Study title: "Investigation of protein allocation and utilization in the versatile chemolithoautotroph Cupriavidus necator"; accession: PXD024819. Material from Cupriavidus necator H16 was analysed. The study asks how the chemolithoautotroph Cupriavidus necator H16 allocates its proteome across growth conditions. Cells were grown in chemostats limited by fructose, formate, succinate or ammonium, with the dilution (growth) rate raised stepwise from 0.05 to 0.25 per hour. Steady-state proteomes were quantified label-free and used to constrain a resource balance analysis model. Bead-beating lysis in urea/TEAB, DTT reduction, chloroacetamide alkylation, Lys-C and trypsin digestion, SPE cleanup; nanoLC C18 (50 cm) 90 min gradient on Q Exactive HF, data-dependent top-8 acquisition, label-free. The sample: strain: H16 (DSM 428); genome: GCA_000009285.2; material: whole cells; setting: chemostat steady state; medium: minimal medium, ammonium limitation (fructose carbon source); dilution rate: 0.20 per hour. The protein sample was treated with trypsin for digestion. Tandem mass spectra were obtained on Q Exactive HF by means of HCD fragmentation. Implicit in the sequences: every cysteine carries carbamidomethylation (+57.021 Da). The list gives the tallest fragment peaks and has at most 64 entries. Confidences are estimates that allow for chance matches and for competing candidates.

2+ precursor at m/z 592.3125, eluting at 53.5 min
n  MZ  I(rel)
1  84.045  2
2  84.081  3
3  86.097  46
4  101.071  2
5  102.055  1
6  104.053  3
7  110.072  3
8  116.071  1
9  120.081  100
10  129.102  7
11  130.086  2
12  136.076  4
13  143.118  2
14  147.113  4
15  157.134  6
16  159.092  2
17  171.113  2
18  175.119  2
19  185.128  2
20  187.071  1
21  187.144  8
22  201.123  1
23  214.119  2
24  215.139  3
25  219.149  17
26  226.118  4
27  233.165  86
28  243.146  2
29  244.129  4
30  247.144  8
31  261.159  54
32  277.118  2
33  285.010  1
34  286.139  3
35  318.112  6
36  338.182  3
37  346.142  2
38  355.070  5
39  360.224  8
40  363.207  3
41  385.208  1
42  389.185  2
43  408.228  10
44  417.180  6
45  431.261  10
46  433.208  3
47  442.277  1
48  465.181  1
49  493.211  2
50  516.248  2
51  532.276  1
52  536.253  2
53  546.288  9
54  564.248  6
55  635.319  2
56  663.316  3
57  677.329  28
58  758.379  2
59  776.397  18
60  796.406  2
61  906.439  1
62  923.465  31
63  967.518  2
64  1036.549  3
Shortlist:
#1 FLFVMDAVNK: 99%
Calculated monoisotopic mass: 1182.6107 Da
Error: -0.2 ppm
Share of listed intensity explained: 85%
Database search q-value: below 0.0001
Residues whose order the peaks leave open: none
Peak assignments:
84.081: K-NH3 immonium
86.097: L/I immonium
104.053: M immonium
120.081: F immonium
129.102: y1-H2O+
130.086: y1-NH3+
143.118: internal-AV-CO
147.113: y1+
171.113: internal-AV
187.071: internal-DA
214.119: internal-VN
219.149: internal-FV-CO
233.165: a2+
243.146: y2-H2O+
244.129: y2-NH3+
247.144: internal-FV
261.159: b2+
286.139: internal-DAV
318.112: internal-MDA
346.142: internal-VMD
360.224: y3+
408.228: b3+
417.180: internal-VMDA
431.261: y4+
493.211: internal-FVMD
546.288: y5+
677.329: y6+
758.379: y7-H2O+
776.397: y7+
906.439: y8-NH3+
923.465: b8+
1036.549: y9+